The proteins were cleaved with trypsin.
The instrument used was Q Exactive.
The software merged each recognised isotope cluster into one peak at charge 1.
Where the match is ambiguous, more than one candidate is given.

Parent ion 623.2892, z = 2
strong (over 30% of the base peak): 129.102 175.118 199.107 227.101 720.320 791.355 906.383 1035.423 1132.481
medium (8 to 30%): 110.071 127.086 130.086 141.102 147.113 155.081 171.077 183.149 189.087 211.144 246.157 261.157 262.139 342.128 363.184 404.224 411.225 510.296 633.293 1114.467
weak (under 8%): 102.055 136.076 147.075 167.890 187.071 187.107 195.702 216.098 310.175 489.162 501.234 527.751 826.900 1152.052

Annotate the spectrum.
ion	m/z
y1	175.118
y3	404.224
y5	633.293
y6	720.320
y7	791.355
y8	906.383
y9	1035.423
y10	1132.481
b2	211.144
y4-H2O	501.234
y10-H2O	1114.467
a2	183.149
int(DA)	187.071
int(PE-CO)	199.107
int(PE)	227.101
int(PED)	342.128
immonium E	102.055

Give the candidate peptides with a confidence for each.
#1 LPEDASNDQTR, high

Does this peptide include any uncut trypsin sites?
Zero missed sites.